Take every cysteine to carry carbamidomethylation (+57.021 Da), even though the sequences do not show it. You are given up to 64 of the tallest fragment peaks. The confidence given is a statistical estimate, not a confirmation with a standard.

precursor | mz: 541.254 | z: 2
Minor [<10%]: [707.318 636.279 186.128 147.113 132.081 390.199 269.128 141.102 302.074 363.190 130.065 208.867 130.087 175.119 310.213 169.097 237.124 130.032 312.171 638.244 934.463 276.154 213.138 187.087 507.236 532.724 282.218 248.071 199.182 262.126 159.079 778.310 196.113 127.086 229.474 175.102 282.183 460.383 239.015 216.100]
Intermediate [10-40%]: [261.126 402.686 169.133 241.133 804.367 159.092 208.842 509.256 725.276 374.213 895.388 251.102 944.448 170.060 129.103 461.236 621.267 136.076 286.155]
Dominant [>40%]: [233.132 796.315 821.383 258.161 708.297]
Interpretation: M[+15.9949]IISCANEK (almost certain, 99%)
PTMs: oxidation on M1
Elemental formula: C43H76N12O16S2
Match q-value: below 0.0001
Protein: ATPase (BSQ50_11925, A0A3Q8CDH6)
Precursor neutral mass: 1080.493 Da
Peak labels:
- 147.113: y1
- 276.154: y2
- 390.199: y3
- 708.297: y6
- 821.383: y7
- 934.463: y8
- 261.126: b2
- 374.213: b3
- 461.236: b4
- 621.267: b5
- 129.103: y1-H2O
- 130.087: y1-NH3
- 804.367: y7-NH3
- 402.686: y7-NH3++
- 310.213: b3-CH4SO
- 233.132: a2
- 509.256: p-CH4SO++
- 248.071: internal SC

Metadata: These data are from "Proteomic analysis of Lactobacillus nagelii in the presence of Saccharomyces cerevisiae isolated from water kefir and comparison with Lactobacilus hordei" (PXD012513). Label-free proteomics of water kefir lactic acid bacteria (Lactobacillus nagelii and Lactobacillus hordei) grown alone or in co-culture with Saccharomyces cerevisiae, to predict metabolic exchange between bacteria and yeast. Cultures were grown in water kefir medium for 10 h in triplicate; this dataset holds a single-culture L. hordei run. Conditions of this sample: organism: Liquorilactobacillus hordei; strain: TMW 1.1822; material: whole culture cells; treatment: none (single culture); time: 10 hour; medium: water kefir medium. Digested with trypsin. Mass spectrometer Q Exactive HF, fragmentation HCD.